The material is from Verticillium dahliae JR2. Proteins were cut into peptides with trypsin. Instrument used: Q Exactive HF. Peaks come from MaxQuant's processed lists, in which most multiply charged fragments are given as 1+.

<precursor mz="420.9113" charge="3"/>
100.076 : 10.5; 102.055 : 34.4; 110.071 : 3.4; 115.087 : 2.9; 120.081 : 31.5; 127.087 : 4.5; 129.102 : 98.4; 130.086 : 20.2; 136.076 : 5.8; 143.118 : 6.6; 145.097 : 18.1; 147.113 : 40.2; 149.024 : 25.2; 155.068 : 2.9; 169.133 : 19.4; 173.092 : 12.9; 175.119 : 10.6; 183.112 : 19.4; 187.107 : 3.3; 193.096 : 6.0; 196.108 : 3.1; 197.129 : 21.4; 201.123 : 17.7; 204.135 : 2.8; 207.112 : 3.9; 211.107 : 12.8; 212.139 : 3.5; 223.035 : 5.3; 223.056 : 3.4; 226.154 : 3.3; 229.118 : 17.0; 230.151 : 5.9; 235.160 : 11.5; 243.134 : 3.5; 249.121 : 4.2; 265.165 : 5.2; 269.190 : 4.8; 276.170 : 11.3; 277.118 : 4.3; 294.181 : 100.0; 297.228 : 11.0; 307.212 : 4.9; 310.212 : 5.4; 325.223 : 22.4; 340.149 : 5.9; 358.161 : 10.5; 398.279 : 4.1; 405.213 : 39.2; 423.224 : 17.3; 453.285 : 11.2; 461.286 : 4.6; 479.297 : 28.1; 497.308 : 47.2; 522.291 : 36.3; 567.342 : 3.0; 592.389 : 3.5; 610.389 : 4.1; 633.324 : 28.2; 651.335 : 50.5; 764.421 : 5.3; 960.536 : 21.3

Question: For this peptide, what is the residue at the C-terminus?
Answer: Lysine [K].

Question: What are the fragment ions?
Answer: 294.181 is y2, 129.102 is y1-H2O, 651.335 is y5, 497.308 is b5, 147.113 is y1, 405.213 is y3-H2O, 522.291 is y4, 102.055 is imm(E), 120.081 is imm(F), 633.324 is y5-H2O, 479.297 is b5-H2O, 325.223 is int(KPV), 197.129 is int(PV), 960.536 is y8, 130.086 is y1-NH3, 169.133 is int(PV-CO), 145.097 is a2, 201.123 is int(EV-CO), 423.224 is y3, 229.118 is int(EV), 173.092 is b2, 211.107 is int(EV-H2O), 276.170 is y2-H2O, 358.161 is int(EVE), 340.149 is int(EVE-H2O), 230.151 is int(TK), 310.212 is int(PVI), 764.421 is y6, 277.118 is int(EF), 249.121 is int(EF-CO), 610.389 is b6, 212.139 is int(TK-H2O), 243.134 is int(IE), 226.154 is int(KP)

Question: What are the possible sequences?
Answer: ATKPVIEVEFK
Probability correct: 99%

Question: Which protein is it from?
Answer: Hsp70-like protein (BJF96_g302, A0A2J8E5I6), residues 99 to 109.

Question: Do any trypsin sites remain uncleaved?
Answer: None present.